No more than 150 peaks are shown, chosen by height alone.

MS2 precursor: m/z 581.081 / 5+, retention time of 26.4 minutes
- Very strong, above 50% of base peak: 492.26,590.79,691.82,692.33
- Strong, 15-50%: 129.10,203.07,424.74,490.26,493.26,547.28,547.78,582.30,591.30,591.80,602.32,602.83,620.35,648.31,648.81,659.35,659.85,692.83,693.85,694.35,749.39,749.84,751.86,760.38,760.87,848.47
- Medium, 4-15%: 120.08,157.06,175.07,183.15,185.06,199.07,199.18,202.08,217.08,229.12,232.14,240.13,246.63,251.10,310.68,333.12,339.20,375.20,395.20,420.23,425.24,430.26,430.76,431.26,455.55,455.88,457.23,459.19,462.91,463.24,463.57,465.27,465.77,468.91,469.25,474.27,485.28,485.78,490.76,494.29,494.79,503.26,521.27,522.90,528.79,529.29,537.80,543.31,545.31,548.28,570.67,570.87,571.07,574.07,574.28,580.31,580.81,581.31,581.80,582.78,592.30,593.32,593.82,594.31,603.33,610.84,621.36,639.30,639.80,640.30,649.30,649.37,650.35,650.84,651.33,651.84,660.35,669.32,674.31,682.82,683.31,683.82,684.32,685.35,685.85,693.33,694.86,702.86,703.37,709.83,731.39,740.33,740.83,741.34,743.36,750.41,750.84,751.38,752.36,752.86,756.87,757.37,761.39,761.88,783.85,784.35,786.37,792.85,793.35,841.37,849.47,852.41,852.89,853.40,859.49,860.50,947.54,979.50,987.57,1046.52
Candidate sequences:
1. KSGFTKPIQSENSDSDSNMVEKPYGR (confidence 0.99)
Modifications: none
Chemical formula: C122H193N35O45S
Calculated mass: 2900.3611 Da
Share of listed intensity explained: 74%
Protein's organism: Homo sapiens
Observed mass: 2900.369 Da
Residues whose order the peaks leave open: K1-F4, P7-I8, G25-R26
Peak assignments:
- F immonium, 120.08
- int. SD-CO, 175.07
- int. SD-H2O, 185.06
- int. SE-H2O, 199.07
- int. NS, 202.08
- int. SD, 203.07
- int. SE, 217.08
- int. VE, 229.12
- y2, 232.14
- y4^2, 246.63
- y5^2, 310.68
- int. SNM, 333.12
- int. PIQ, 339.20
- y6^2, 375.20
- y3, 395.20
- b4, 420.23
- y7^2, 424.74
- y7^2+i, 425.24
- b8^2, 430.26
- b8^2+i, 430.76
- b8^2+2i, 431.26
- int. QSEN, 459.19
- b13^3, 468.91
- b13^3+i, 469.25
- int. FTKP, 474.27
- b9-H2O^2, 485.28
- b9-NH3^2, 485.78
- y8^2, 490.26
- y8^2+i, 490.76
- y4, 492.26
- y4+i, 493.26
- b9^2, 494.29
- b9^2+i, 494.79
- b5-H2O, 503.26
- b5, 521.27
- b10-H2O^2, 528.79
- b10^2, 537.80
- y9^2, 547.28
- y9^2+i, 547.78
- y9^2+2i, 548.28
- y10^2, 590.79
- y10^2+i, 591.30
- y10^2+2i, 591.80
- y10^2+3i, 592.30
- b11-H2O^2, 593.32
- b11-H2O^2+i, 593.82
- b11^2, 602.32
- b11^2+i, 602.83
- b11^2+2i, 603.33
- y5, 620.35
- y5+i, 621.36
- y11-H2O^2, 639.30
- y11-H2O^2+i, 639.80
- y11-H2O^2+2i, 640.30
- y11^2, 648.31
- y11^2+i, 648.81
- b6, 649.37
- b12-NH3^2, 650.84
- b12^2, 659.35
- b12^2+i, 659.85
- b12^2+2i, 660.35
- y12-H2O^2, 682.82
- y12-NH3^2, 683.31
- y12^2, 691.82
- y12^2+i, 692.33
- y12^2+2i, 692.83
- y12^2+3i, 693.33
- b13-H2O^2, 693.85
- b13-NH3^2, 694.35
- b13-NH3^2+i, 694.86
- b13^2, 702.86
- b13^2+i, 703.37
- y6-H2O, 731.39
- y13-H2O^2, 740.33
- y13-H2O^2+i, 740.83
- y13-H2O^2+2i, 741.34
- b14-NH3^2, 751.86
- b14-NH3^2+i, 752.36
- b14-NH3^2+2i, 752.86
- b14^2, 760.38
- y14-H2O^2, 783.85
- y14-H2O^2+i, 784.35
- y14^2, 792.85
- y14^2+i, 793.35
- y15-NH3^2, 841.37
- y7, 848.47
- y7+i, 849.47
- b16-NH3^2, 852.89
- b16-NH3^2+i, 853.40
- y8, 979.50
- b9, 987.57

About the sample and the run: In terms of species, the sample is from Homo sapiens. Acquired with HCD fragmentation.